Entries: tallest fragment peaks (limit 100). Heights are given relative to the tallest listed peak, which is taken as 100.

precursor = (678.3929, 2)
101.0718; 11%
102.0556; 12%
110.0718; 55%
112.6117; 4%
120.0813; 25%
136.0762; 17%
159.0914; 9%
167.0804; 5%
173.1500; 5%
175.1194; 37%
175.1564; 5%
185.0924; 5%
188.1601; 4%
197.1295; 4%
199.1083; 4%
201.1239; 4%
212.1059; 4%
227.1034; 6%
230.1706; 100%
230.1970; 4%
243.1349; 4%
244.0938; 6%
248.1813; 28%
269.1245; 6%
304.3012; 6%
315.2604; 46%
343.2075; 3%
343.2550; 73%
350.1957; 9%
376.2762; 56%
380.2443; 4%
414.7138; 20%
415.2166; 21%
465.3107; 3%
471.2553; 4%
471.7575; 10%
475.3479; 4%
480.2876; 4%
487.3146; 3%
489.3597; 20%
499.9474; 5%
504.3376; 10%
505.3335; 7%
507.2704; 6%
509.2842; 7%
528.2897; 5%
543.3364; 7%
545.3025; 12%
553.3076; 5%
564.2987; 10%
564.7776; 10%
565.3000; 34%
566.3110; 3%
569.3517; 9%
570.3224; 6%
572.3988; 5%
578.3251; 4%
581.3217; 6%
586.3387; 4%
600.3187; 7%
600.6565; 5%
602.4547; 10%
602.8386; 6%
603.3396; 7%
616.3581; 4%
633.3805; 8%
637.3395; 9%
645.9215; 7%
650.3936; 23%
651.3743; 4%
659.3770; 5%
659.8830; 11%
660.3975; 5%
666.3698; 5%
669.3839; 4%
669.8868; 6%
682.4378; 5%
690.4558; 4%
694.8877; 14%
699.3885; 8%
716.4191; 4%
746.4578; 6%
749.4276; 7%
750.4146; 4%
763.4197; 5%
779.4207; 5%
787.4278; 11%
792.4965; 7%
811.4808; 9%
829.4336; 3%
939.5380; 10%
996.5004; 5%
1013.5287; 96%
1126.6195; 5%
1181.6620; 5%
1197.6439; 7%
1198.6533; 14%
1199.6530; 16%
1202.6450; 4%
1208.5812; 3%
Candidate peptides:
1) (tmt)-IPELEQLER: probable
Calculated mass: 1354.7659 Da
Precursor mass error: +3.9 ppm
Cleavages seen: 6 of 8
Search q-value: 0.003
Source protein: UTP6 small subunit processome component (Utp6, F1M805)
Position in protein: 13-21
Species: Rattus norvegicus
Precursor neutral mass: 1354.771 Da
Ions assigned: {"175.1194": "y1", "545.3025": "y4", "787.4278": "y6", "1013.5287": "y8", "507.2704": "y8(2+)", "343.2550": "b1", "569.3517": "b3", "682.4378": "b4", "811.4808": "b5", "939.5380": "b6", "1181.6620": "b8", "996.5004": "y8-NH3", "315.2604": "a1", "669.3839": "prec-H2O(2+)", "669.8868": "prec-NH3(2+)", "101.0718": "imm Q", "102.0556": "imm E", "230.1706": "intact tag"}

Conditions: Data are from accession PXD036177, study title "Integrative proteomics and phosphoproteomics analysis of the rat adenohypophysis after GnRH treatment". Biological source: Rattus norvegicus. Experimental condition: material: adenohypophysis; multiplexed conditions: negative control and GnRH (gonadorelin) treated. Proteins were cut into peptides with trypsin. Instrument = Q Exactive HF; fragmentation = HCD.